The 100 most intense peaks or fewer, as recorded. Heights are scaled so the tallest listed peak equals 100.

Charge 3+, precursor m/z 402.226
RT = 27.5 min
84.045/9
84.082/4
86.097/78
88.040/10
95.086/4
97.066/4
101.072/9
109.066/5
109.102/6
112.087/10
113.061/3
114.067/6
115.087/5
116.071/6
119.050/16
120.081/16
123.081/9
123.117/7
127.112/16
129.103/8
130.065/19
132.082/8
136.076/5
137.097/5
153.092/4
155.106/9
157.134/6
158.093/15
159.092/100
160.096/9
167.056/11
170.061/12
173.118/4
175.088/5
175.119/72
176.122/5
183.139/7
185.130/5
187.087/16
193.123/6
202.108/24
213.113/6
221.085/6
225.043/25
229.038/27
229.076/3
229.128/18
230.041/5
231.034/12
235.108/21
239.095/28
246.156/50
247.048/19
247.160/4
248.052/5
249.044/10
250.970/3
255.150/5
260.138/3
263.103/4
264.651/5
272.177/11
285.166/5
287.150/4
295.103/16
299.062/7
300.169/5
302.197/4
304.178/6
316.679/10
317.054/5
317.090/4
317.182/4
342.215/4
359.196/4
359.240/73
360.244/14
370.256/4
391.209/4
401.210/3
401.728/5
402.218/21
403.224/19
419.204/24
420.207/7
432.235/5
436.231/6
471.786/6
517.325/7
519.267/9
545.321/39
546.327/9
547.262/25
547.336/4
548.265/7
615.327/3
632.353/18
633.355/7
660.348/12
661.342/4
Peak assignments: Q-17 immonium (84.045), L/I immonium (86.097), a1 (88.040), Q immonium (101.072), R-17 immonium (112.087), F immonium (120.081), int. IA-28 (157.134), y1-17 (158.093), W immonium (159.092), W immonium M+1 (160.096), y1 (175.119), y1 M+1 (176.122), int. IA (185.130), y2-17 (229.128), a2 (235.108), y2 (246.156), y2 M+1 (247.160), b2 (263.103), y4-17^2+ (264.651), int. LW-28 (272.177), int. RQ (285.166), int. LW (300.169), int. FR (304.178), y3-17 (342.215), y3 (359.240), y3 M+1 (360.244), a3 (391.209), b3 (419.204), b3 M+1 (420.207), int. FRQ (432.235), y7^2+ (471.786), a4 (519.267), y4 (545.321), y4 M+1 (546.327), b4 (547.262), b4 M+1 (548.265), a5 (632.353), a5 M+1 (633.355), b5 (660.348)
Match: DFRQLWIAR [99%]
Modifications: none
Molecular formula: C56H85N17O13
Calculated mass: 1203.6513 Da
Share of listed intensity explained: 58%
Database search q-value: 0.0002
From protein: Large ribosomal subunit protein bL20 (rplT, A0A0K2G7B9)
Location: 56-64
Residues the ladder does not order: D1-F2

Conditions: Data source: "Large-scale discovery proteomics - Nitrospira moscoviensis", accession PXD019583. Sampled organism(s): Nitrospira moscoviensis. Protein digestion was performed with trypsin. Instrument for these spectra: Q Exactive.